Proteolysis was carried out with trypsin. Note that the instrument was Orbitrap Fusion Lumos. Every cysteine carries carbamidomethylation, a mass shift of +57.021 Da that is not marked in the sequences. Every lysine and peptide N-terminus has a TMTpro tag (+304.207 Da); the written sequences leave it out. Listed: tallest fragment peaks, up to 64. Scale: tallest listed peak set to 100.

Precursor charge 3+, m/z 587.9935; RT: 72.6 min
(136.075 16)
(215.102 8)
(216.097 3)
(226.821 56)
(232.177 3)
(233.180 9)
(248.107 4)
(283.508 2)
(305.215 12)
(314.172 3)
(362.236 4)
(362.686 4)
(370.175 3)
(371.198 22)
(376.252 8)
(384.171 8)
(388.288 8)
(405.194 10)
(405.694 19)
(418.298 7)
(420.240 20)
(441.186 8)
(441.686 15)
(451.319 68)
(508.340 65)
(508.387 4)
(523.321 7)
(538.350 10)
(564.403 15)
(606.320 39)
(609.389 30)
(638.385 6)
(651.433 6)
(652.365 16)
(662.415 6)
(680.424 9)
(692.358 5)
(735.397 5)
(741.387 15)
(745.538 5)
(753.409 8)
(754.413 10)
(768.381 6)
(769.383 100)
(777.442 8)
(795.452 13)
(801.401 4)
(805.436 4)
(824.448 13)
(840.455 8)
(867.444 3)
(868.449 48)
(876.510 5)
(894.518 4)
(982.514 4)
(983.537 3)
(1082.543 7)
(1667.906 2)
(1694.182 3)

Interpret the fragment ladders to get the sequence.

A precursor at m/z 587.9935 with charge 3+ means a neutral mass of 1760.959 Da.

y series from the C-terminal end, starting value H2O + H+ (19.018):
y1 451.319: +432.301 = K(+304.21)
y2 508.340: +57.021 = G
y3 609.389: +101.049 = T
y4 680.424: +71.035 = A
y5 795.452: +115.028 = D
y6 894.518: +99.066 = V
Step from the last y ion to MH+: 867.45 = an unresolved gap

b series from the N-terminal end, starting value H+ (1.007):
b1 420.240: +419.233 = D with the terminal +304.21
b2 606.320: +186.080 = W
b3 769.383: +163.063 = Y
b4 868.449: +99.066 = V
b6 1082.543: +214.094 = a mass that would fit D + V

The match is the peptide DWYVVDATGK. Its calculated mass is 1760.959 Da.

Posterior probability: 99%
Assigned peaks: 769.383 b(3) | 451.319 y(1) | 508.340 y(2) | 868.449 b(4) | 606.320 b(2) | 609.389 y(3) | 420.240 b(1) | 136.075 imm(Y) | 741.387 a(3) | 795.452 y(5) | 305.215 tag ion | 680.424 y(4) | 777.442 y(5)-H2O | 215.102 int VD | 840.455 a(4) | 1082.543 b(6) | 662.415 y(4)-H2O | 876.510 y(6)-H2O | 894.518 y(6) | 314.172 int VVD